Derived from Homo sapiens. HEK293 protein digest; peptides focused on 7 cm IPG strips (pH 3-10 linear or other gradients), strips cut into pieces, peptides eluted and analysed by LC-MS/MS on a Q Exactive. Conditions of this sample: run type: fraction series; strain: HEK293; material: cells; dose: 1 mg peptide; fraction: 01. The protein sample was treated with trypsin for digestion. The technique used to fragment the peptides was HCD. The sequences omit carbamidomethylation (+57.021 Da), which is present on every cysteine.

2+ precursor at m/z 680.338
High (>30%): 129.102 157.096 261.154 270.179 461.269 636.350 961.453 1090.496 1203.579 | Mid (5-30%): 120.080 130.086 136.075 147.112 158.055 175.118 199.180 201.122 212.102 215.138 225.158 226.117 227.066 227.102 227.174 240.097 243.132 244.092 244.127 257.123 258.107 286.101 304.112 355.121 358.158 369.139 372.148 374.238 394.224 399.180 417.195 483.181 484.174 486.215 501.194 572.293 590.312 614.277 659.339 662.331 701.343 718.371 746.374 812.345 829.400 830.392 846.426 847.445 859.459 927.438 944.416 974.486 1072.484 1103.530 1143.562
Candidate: (+43.01)-IIEDQQESLNK
Conf.: confident, 99%
Mods: carbamylation on the N-terminus
Formula: C56H94N16O23
Intensity explained: 65%
Backbone bonds with an ion: 10 of 10
From protein: Lupus La protein (SSB, P05455)
Residues: 318-328
Annotated peaks:
a1	129.102
y1-NH3	130.086
y1	147.112
b1	157.096
internal SL	201.122
internal IE-CO	215.138
internal QE-H2O	240.097
internal IE	243.132
internal DQ	244.092
y2-NH3	244.127
internal QQ	257.123
internal QE	258.107
y2	261.154
b2	270.179
internal IED	358.158
internal DQQ	372.148
y3	374.238
y4	461.269
internal IEDQ	486.215
internal EDQQ	501.194
y5	590.312
y6-NH3	701.343
y6	718.371
y7-NH3	829.400
y7	846.426
y8	961.453
y9-H2O	1072.484
y9	1090.496
y10	1203.579